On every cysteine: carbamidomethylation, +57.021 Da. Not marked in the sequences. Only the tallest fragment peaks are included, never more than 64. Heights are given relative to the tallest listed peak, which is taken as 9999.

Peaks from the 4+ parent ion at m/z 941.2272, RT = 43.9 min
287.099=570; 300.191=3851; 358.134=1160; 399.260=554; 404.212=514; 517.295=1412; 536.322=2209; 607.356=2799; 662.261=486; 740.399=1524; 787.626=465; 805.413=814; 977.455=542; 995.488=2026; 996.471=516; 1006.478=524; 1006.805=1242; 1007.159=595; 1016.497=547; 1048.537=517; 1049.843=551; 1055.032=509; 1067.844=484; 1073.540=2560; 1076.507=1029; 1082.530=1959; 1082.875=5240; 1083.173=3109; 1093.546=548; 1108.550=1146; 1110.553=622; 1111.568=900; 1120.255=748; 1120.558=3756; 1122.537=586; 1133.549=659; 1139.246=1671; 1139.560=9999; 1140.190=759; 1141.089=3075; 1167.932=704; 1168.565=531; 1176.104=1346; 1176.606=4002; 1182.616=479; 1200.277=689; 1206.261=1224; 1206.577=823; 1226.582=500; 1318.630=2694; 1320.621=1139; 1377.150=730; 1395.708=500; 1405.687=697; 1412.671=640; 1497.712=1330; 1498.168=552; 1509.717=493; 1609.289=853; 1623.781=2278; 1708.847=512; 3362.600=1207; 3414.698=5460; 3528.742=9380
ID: TVVVHAGTDDLGKGGNEESLKTGNAGPRPACGVIGISQ [90%]
Formula: C157H261N49O56S; Calculated mass: 3760.8802 Da; Precursor error: -0.1 ppm; Matched intensity: 30%; Protein match: Superoxide dismutase [Cu-Zn] (SMACR_05035, A0A8S9A5J0); Protein positions: 117-154; Species: Sordaria macrospora
Peak assignments:
404.212: y(4)
517.295: y(5)
1206.577: y(24)^2+
300.191: b(3)
399.260: b(4)
536.322: b(5)
607.356: b(6)
995.488: b(10)
1108.550: b(11)
1133.549: b(23)^2+
1082.530: b(33)^3+
1139.246: b(35)^3+
3528.742: b(36)
1226.582: y(25)-NH3^2+
977.455: b(10)-H2O
Likely interfering peptide: GGGDAIAGGATATNPTIATLQQNPPENKR, charge 3, m/z 940.81; its peaks: b(4) 287.099, b(5) 358.134, y(6) 740.399, y(9) 1110.553

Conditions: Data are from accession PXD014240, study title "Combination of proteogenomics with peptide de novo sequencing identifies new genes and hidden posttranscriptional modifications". The sample derives from Sordaria macrospora. Recorded for this sample: strain: R19027 (wild type); genotype: wild type; genome: PRJNA391581; material: mycelium; time: 7 days; medium: BMM liquid medium; method: trypsin digestion, pH 8. Proteins were proteolysed with trypsin.